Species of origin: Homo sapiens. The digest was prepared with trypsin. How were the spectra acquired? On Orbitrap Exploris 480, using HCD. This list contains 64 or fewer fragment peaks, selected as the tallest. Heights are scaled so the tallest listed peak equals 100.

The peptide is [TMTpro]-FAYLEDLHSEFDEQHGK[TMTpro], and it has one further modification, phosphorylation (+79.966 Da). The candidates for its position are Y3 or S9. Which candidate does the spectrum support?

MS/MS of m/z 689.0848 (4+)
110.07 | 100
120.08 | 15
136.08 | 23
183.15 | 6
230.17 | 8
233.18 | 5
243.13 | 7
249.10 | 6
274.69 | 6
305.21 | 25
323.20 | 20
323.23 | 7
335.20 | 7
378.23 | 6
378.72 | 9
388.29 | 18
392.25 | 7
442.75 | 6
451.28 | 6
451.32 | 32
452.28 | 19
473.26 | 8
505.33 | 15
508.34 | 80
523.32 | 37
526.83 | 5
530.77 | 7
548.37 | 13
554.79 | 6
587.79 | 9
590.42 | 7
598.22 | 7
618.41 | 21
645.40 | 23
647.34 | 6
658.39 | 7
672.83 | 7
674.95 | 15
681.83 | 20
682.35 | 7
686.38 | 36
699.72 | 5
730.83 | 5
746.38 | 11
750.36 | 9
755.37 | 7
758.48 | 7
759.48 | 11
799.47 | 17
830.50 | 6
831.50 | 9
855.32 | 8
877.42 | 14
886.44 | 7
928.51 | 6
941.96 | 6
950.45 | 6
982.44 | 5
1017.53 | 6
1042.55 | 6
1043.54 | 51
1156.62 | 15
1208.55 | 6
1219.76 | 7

The ion evidence from b(3) at 686.38, b(4) at 799.47 and b(6) at 1043.54 matches a modified S9 and not a modification on Y3. Site: S9. Peptide: [TMTpro]-FAYLEDLHS[Phospho]EFDEQHGK[TMTpro].

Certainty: 99%
Marked peaks:
imm. H 110.07
imm. F 120.08
imm. Y 136.08
internal LE 243.13
tag ion 305.21
y(3) 2+ 323.20
y(4)-NH3 2+ 378.72
y(5)-H2O 2+ 442.75
y(1) 451.32
b(1) 452.28
y(2) 508.34
b(2) 523.32
y(3) 645.40
b(8) 2+ 647.34
a(3) 658.39
y(9)-H3PO4 2+ 681.83
b(3) 686.38
b(10)-H3PO4 2+ 746.38
y(10)-H3PO4 2+ 750.36
b(4) 799.47
b(12)-H3PO4 2+ 877.42
b(5) 928.51
y(6) 1017.53
b(6) 1043.54
b(7) 1156.62